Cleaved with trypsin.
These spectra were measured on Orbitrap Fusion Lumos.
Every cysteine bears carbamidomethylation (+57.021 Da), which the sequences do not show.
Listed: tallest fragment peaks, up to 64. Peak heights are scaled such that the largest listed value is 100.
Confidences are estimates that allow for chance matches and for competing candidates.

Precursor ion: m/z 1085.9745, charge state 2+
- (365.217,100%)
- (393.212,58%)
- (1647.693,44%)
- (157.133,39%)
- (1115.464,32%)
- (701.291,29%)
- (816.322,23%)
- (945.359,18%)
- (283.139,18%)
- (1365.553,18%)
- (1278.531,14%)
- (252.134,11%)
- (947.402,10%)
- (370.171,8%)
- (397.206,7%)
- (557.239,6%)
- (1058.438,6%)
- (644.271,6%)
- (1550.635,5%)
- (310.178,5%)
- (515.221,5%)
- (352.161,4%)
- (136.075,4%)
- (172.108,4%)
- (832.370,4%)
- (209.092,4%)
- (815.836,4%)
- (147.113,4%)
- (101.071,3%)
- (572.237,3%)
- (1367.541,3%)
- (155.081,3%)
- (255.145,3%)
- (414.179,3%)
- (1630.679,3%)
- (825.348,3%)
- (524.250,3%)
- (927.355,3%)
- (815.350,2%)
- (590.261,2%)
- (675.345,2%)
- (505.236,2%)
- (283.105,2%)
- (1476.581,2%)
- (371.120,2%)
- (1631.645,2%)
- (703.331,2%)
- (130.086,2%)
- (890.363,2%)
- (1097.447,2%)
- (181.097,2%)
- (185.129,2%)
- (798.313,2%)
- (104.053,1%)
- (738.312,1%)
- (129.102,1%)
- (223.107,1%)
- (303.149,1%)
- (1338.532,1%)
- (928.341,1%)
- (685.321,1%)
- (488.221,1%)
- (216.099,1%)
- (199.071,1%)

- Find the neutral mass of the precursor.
  The value is 2169.934 Da, the product of (m/z − 1.00728) and 2.

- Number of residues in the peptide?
  20 residues long.

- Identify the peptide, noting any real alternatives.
    [-17.0265]-QPAIMPGQSYGLEDGSCSYK (99%)

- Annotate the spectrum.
  101.071 immonium Q
104.053 immonium M
129.102 y1-H2O
130.086 y1-NH3
136.075 immonium Y
147.113 y1
155.081 int. PG
157.133 int. AI-CO
181.097 a2
185.129 int. AI
209.092 b2
216.099 int. QS
252.134 a3
283.139 int. PGQ
310.178 y2
365.217 a4
370.171 int. PGQS
393.212 b4
397.206 y3
414.179 int. MPGQ
524.250 b5
557.239 y4
644.271 y5
701.291 y6
738.312 y13-H2O 2+
798.313 y7-H2O
815.350 y15-H2O 2+
815.836 y15-NH3 2+
816.322 y7
927.355 y8-H2O
928.341 y8-NH3
945.359 y8
1058.438 y9
1097.447 y10-H2O
1115.464 y10
1278.531 y11
1365.553 y12
1476.581 y13-NH3
1550.635 y14
1630.679 y15-NH3
1647.693 y15

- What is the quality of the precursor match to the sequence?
  Calculated m/z 1085.9746 implies an error of -0.1 ppm.

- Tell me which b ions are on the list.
  b2, b4 and b5.

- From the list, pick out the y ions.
  y1, y2, y3, y4, y5, y6, y7, y8, y9, y10, y11, y12, y14 and y15.

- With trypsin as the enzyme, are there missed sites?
  No.